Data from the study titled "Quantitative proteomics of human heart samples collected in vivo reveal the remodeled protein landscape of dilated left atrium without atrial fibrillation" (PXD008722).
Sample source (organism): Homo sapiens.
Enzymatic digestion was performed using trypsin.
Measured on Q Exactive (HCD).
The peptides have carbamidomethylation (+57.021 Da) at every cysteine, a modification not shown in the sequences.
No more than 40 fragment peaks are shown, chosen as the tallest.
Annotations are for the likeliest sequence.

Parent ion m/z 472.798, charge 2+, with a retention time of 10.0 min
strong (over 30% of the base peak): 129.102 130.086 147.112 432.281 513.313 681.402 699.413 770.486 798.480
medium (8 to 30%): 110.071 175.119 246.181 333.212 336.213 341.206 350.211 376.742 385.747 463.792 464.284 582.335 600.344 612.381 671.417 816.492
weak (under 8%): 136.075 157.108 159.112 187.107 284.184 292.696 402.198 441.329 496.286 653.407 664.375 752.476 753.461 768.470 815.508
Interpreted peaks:
ion	m/z
y(1) +K	147.112
y(2) +V	246.181
y(3) +S	333.212
y(4) +V	432.281
b(4)	513.313
b(5) +V	612.381
b(6) +S	699.413
b(6)++	350.211
b(7) +V	798.480
y(1)-H2O	129.102
y(1)-NH3	130.086
b(4)-NH3	496.286
b(6)-H2O	681.402
b(6)-H2O++	341.206
a(6)	671.417
a(7)	770.486
precursor-H2O++	463.792
precursor-NH3++	464.284
int VS-CO	159.112
int VS	187.107
Best hit: RKLDVSVK
Conf.: 0.99
PTMs: none
Monoisotopic mass: 943.5815 Da
Backbone bonds with an ion: 4 of 7
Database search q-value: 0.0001
Source protein: Extended synaptotagmin-1 (ESYT1, Q9BSJ8)
Residues: 1053-1060
Taxon: Homo sapiens
Precursor neutral mass: 943.581 Da
Residues whose order the peaks leave open: R1-D4